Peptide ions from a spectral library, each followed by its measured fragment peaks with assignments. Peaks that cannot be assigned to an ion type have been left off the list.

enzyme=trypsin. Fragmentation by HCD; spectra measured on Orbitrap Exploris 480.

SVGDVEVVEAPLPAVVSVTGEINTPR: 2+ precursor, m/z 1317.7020
159.113 99 a2
187.107 129 b2
229.118 220 VE internal
268.165 67 PAV internal
272.124 132 VGD internal
272.171 153 y2
300.155 56 VEA internal
328.186 165 VEV internal
341.144 130 b4-H2O
359.155 210 b4
373.218 55 y3
397.207 93 VEAP internal
401.166 165 GDVE internal
440.213 191 b5-H2O
457.229 54 EVVE internal
458.224 168 b5
487.261 88 y4
559.269 57 a6
569.256 453 b6-H2O
587.266 325 b6
600.344 110 y5
668.325 354 b7-H2O
686.335 314 b7
767.394 120 b8-H2O
785.404 92 b8
786.410 129 y7
887.453 204 y8
896.438 81 b9-H2O
914.446 85 b9
967.475 74 b10-H2O
985.484 95 b10
1073.558 206 y10
1172.626 136 y11
1271.693 65 y12
1439.786 467 y14
1649.926 999 y16
1720.969 226 y17
1849.996 128 y18
Match probability: 0.99

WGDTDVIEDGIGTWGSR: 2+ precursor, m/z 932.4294
159.092 453 imm W
175.119 64 y1
217.081 55 DT internal
244.108 57 b2
262.151 27 y2
314.099 31 DTD-H2O internal
316.149 60 TDV internal
319.173 120 y3
332.109 46 DTD internal
359.134 120 b3
389.130 67 GDTD internal
431.176 36 DTDV internal
442.175 45 b4-H2O
505.252 97 y4
557.201 77 b5-H2O
575.209 163 b5
606.298 45 y5
646.285 103 a6
656.266 50 b6-H2O
663.321 329 y6
674.277 107 b6
759.367 38 a7
776.406 74 y7
787.362 31 b7
833.426 609 y8
948.453 373 y9
1059.488 86 y10-H2O
1077.496 819 y10
1172.561 45 y11-H2O
1190.579 999 y11
1271.645 25 y12-H2O
1289.648 297 y12
1404.674 224 y13
1505.726 109 y14
1620.748 78 y15
1677.778 140 y16
Match probability: 0.99

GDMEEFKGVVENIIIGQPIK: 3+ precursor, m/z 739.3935
120.081 162 imm F
129.102 361 y1-H2O
130.086 107 y1-NH3
147.113 294 y1
158.093 88 GQ-CO internal
183.149 204 PI-CO internal
186.087 144 GQ internal
199.180 142 II-CO internal
200.140 137 NI-CO internal
201.124 50 VE-CO internal
211.144 154 PI internal
226.081 86 EN-H2O internal
227.176 132 II internal
228.134 74 NI internal
229.119 80 VE internal
244.093 132 EN internal
260.198 67 y2
261.091 108 ME internal
276.171 54 FK internal
299.171 152 IGQ internal
304.095 72 b3
343.162 62 VEN internal
357.250 932 y3
384.261 46 KGVV internal
396.224 78 IGQP internal
412.256 47 IIGQ internal
433.140 54 b4
467.298 66 y4-H2O
468.284 92 y4-NH3
485.307 102 y4
542.330 664 y5
562.186 69 b5
611.283 48 b11++
655.414 978 y6
709.252 82 b6
724.837 74 b13++
768.498 999 y7
881.582 123 y8
894.361 121 b8
993.432 317 b9
1092.499 194 b10
1124.667 80 y10
1221.539 149 b11
1318.566 46 b12-NH3
1335.585 283 b12
1448.679 67 b13
Match probability: 0.99